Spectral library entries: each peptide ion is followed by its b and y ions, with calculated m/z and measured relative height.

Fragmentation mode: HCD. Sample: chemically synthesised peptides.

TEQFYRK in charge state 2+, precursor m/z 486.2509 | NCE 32
147.113	15	y(1)
231.098	32	b(2)
303.214	5	y(2)
359.156	8	b(3)
371.206	9	y(5) 2+
435.727	9	y(6) 2+
466.277	22	y(3)
613.346	57	y(4)
741.404	100	y(5)
825.389	2	b(6)
870.447	12	y(6)

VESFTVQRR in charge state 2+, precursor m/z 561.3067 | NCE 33
175.119	57	y(1)
229.118	88	b(2)
316.150	14	b(3)
330.201	6	y(5) 2+
403.735	7	y(6) 2+
447.251	100	y(7) 2+
459.279	5	y(3)
511.773	22	y(8) 2+
558.347	5	y(4)
659.395	9	y(5)
806.463	6	y(6)
947.495	17	b(8)

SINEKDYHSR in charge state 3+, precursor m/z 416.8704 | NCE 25
175.119	3	y(1)
200.109	5	y(3) 2+
201.123	11	b(2)
262.151	7	y(2)
281.640	22	y(4) 2+
315.166	1	b(3)
399.210	7	y(3)
403.201	12	y(6) 2+
467.723	10	y(7) 2+
524.744	100	y(8) 2+
562.273	8	y(4)
581.286	5	y(9) 2+
677.300	16	y(5)
687.331	9	b(6)
805.395	8	y(6)

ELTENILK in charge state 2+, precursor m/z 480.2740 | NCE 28
147.113	38	y(1)
243.134	13	b(2)
260.197	29	y(2)
359.211	41	y(6) 2+
373.281	8	y(3)
415.753	3	y(7) 2+
487.324	38	y(4)
616.366	40	y(5)
717.414	100	y(6)
830.498	3	y(7)

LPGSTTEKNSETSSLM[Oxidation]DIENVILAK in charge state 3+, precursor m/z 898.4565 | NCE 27
147.113	50	y(1)
211.144	25	b(2)
218.150	70	y(2)
331.234	85	y(3)
355.198	20	b(4)
444.318	55	y(4)
456.245	25	b(5)
572.778	15	b(11) 2+
581.313	15	y(10) 2+
637.855	25	y(11) 2+
657.429	35	y(6)
666.818	10	b(13) 2+
686.336	25	b(7)
766.876	15	b(15) 2+
775.411	25	y(14) 2+
786.472	90	y(7)
814.430	20	b(8)
883.448	10	y(16) 2+
897.907	35	b(17) 2+
928.473	10	b(9)
940.469	15	y(17) 2+
1014.583	100	y(9)
1119.562	25	y(20) 2+
1125.526	15	b(21) 2+
1144.548	15	b(11)
1161.618	80	y(10)
1238.610	10	b(23) 2+
1242.113	15	y(23) 2+
1245.596	15	b(12)
1274.702	25	y(11)
1290.639	10	y(24) 2+
1332.628	15	b(13)
1361.734	25	y(12)

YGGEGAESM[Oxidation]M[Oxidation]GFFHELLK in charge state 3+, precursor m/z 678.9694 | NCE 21
147.113	6	y(1)
221.092	31	b(2)
260.197	4	y(2)
278.114	13	b(3)
407.156	26	b(4)
464.178	3	b(5)
495.774	1	y(8) 2+
502.324	2	y(4)
535.215	4	b(6)
569.292	3	y(9) 2+
639.382	3	y(5)
642.809	3	y(10) 2+
664.257	5	b(7)
686.325	18	y(11) 2+
750.847	23	y(12) 2+
786.365	17	y(13) 2+
814.876	100	y(14) 2+
879.397	13	y(15) 2+
907.908	64	y(16) 2+
933.519	1	y(7)
936.419	71	y(17) 2+
944.898	3	b(17) 2+
990.541	2	y(8)
1137.576	2	y(9)

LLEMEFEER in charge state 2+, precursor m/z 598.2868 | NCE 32
175.119	9	y(1)
227.175	43	b(2)
304.162	15	y(2)
356.218	13	b(3)
433.204	9	y(3)
580.273	27	y(4)
709.315	26	y(5)
840.356	50	y(6)
969.398	100	y(7)
1082.482	15	y(8)